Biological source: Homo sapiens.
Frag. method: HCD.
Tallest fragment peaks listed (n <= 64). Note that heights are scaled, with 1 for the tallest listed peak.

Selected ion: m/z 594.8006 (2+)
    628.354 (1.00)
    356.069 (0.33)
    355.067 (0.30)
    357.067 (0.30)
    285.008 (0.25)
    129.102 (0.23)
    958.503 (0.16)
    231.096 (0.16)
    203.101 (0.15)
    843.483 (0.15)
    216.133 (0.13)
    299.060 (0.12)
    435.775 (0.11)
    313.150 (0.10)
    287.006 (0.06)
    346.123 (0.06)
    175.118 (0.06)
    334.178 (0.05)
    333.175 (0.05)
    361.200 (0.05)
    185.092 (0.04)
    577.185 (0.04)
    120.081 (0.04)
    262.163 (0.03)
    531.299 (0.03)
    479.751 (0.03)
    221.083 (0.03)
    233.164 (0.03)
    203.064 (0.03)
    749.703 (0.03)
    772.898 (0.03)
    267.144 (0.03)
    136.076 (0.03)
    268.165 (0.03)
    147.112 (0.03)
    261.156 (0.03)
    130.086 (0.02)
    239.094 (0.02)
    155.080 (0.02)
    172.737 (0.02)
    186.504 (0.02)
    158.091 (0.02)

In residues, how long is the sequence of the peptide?
10 residues long.

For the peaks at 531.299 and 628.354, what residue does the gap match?
The gap comes to 97.055. The residue that fits is proline (P), residue mass 97.053.

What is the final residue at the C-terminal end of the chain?
That is arginine (R).

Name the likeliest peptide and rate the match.
* TEDSKPGIWR (0.99)

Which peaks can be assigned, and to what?
y1 175.118, y2 361.200, y4 531.299, y5 628.354, y7 843.483, y8 958.503, y8²⁺ 479.751, b2 231.096, b3 346.123, y1-NH3 158.091, a2 203.101, PG internal 155.080, DS internal 203.064, SK internal 216.133, PGI internal 268.165

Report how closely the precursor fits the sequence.
Against the calculated m/z of 594.8040, the error is -5.7 ppm.